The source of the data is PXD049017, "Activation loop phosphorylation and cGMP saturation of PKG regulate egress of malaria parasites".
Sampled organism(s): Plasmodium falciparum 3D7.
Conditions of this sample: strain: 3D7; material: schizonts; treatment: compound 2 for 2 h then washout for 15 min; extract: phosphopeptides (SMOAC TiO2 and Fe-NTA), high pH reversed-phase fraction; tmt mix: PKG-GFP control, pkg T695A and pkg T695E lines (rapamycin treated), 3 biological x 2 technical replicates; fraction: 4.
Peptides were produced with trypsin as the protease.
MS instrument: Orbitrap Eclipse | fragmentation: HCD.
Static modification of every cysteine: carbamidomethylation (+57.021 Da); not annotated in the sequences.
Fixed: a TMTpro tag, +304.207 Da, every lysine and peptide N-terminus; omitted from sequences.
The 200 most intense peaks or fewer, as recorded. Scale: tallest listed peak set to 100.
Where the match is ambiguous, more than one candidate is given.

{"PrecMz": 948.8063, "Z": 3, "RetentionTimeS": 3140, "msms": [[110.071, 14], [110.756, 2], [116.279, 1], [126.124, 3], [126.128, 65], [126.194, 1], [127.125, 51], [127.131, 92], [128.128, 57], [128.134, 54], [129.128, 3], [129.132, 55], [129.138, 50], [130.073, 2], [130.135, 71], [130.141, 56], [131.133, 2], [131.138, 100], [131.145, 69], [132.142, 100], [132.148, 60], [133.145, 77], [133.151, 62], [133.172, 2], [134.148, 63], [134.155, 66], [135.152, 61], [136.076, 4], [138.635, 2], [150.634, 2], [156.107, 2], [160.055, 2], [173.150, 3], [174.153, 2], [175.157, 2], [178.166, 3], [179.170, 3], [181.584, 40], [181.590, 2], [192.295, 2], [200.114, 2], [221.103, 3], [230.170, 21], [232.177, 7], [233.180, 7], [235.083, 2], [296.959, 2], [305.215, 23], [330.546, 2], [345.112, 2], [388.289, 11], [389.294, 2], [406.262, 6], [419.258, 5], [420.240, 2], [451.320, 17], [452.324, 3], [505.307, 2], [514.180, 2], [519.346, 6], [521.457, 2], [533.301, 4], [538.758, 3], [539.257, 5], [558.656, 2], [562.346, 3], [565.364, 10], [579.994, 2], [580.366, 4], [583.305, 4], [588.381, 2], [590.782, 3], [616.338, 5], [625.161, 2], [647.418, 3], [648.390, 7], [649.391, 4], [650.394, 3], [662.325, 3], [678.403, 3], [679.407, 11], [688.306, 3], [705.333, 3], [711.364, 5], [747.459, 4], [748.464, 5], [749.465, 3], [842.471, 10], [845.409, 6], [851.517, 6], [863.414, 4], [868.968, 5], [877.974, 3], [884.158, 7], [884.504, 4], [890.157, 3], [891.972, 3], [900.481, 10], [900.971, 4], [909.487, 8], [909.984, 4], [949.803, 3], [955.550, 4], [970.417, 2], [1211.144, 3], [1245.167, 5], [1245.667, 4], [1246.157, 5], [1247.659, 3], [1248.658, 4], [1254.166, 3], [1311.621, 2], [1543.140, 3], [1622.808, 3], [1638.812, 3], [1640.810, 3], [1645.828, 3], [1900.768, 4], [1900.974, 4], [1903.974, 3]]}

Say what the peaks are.
y1+ +K 451.320 | y2+ +E 580.366 | b1+ +T 406.262 | b2+ +I 519.346 | b3+ +E 648.390 | b4+ +V 747.459 | Imm-H 110.071 | tag ion 305.215 | reporter 126.124 | reporter 126.128 | reporter 127.125 | reporter 127.131 | reporter 128.128 | reporter 128.134 | reporter 129.128 | reporter 129.132 | reporter 129.138 | reporter 130.135 | reporter 130.141 | reporter 131.133 | reporter 131.138 | reporter 131.145 | reporter 132.142 | reporter 132.148 | reporter 133.145 | reporter 133.151 | reporter 134.148 | reporter 134.155 | reporter 135.152 | y1+ isotope 452.324 | b3+ isotope 649.391 | b3+ 2nd isotope 650.394

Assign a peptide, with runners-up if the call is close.
#1 TIEVHS[Phospho]NS[Phospho]EENKQEK - 0.99

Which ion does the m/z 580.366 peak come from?
m/z 580.366 represents y2+, namely the last 2 residues (EK), charge 1+.

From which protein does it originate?
Splicing factor U2AF large subunit, putative (PF3D7_1468800, Q8IKE9), residues 239 to 253.

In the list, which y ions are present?
y1 and y2.